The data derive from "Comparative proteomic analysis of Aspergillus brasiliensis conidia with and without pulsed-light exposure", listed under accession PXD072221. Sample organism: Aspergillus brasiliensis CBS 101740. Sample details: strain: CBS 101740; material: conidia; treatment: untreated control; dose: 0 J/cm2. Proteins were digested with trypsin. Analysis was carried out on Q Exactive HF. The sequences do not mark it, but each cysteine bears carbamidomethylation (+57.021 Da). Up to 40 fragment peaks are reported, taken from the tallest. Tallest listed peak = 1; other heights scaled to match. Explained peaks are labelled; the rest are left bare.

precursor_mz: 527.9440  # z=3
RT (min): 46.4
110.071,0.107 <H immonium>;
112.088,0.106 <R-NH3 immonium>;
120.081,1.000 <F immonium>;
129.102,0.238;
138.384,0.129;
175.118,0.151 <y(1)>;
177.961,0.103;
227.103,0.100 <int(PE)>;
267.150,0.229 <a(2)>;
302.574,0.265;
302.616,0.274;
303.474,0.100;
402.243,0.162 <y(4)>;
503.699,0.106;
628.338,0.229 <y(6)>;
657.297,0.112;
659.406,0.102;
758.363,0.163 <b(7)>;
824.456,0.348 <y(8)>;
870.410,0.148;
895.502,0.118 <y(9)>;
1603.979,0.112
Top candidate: FFGPTHAPVPEIGGR 90%
Elemental formula: C74H108N20O19; Intensity explained: 62%; Backbone bonds with an ion: 5 of 14; Organism: Aspergillus brasiliensis; Residues the ladder does not order: F1-H6, P8-V9, P10-E11, I12-G14